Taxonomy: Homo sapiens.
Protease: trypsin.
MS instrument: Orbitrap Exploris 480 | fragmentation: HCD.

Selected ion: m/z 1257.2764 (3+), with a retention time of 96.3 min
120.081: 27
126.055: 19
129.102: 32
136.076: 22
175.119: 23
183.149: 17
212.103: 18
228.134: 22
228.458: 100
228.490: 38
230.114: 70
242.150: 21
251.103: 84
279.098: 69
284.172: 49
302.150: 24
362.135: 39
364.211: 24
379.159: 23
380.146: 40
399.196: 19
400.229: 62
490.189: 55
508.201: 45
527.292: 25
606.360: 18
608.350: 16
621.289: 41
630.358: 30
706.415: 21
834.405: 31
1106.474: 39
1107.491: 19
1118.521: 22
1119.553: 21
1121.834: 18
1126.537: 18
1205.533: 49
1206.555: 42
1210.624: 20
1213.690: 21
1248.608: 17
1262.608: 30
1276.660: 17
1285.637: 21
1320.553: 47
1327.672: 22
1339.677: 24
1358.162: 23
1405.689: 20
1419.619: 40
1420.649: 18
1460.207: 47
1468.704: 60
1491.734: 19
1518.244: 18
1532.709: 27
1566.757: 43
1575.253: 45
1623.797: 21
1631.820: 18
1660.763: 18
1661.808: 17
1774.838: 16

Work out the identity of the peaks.
y2 = 284.172 | y3 = 399.196 | y4 = 527.292 | y9 = 1106.474 | y10 = 1205.533 | y11 = 1320.553 | y12 = 1419.619 | y13 = 1532.709 | y14 = 1660.763 | y19(2+) = 1126.537 | y26(2+) = 1468.704 | y27(2+) = 1518.244 | y28(2+) = 1575.253 | y29(2+) = 1631.820 | b2 = 279.098 | b3 = 380.146 | b4 = 508.201 | b5 = 621.289 | b7 = 834.405 | b20(2+) = 1119.553 | y1-18 = 129.102 | y26-17(2+) = 1460.207 | y28-17(2+) = 1566.757 | b3-18 = 362.135 | b4-18 = 490.189 | a2 = 251.103 | internal TQ-18 = 212.103 | internal IN = 228.134 | internal TQ = 230.114 | internal QI = 242.150 | Imm-Y = 136.076

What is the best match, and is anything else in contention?
DYTQINVGNLELSANHNILQIVDVCMESEKDHK
Confidence: secure, 99%

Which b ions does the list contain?
b2, b3, b4, b5, b7 and b20.

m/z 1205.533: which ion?
Identity of m/z 1205.533: y10 - the last 10 residues (VCMESEKDHK), charge 1+.

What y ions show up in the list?
y2, y3, y4, y9, y10, y11, y12, y13, y14, y19, y26, y27, y28 and y29.

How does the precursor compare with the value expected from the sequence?
Theoretical m/z 1257.2769; mass error -0.4 ppm.